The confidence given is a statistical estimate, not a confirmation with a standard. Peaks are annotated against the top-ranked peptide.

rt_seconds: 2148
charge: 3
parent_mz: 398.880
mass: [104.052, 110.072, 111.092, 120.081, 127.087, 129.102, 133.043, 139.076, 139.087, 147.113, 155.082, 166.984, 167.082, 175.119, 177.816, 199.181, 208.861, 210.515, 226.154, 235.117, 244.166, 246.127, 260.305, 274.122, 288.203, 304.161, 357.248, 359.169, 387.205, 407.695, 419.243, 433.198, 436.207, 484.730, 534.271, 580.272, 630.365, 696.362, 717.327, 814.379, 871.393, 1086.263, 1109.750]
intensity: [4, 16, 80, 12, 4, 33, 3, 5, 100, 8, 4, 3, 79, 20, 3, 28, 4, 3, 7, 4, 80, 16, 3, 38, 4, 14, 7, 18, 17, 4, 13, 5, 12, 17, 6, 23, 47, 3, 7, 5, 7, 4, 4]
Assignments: 175.119: y(1), 304.161: y(2), 433.198: y(3), 580.272: y(4), 717.327: y(5), 359.169: y(5)++, 814.379: y(6), 407.695: y(6)++, 871.393: y(7), 436.207: y(7)++, 484.730: y(8)++, 199.181: a(2), 110.072: Imm-H, 120.081: Imm-F
Leading candidate: ILPGPHFEER (confident)
Mods: none; Calculated mass: 1193.6193 Da; Explained intensity: 24%; Backbone bonds with an ion: 8 of 9; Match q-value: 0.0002; Protein's organism: Homo sapiens; Precursor neutral mass: 1193.618 Da; Residues whose order the peaks leave open: none

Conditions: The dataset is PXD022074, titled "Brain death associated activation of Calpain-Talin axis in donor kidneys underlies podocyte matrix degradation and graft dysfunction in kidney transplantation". Sample: Homo sapiens. The sample: run type: fraction series; material: kidney cortex biopsy, pooled; fraction: gel slice 11. Proteins were cut into peptides with trypsin. The experiment used Q Exactive HF as its mass spectrometer.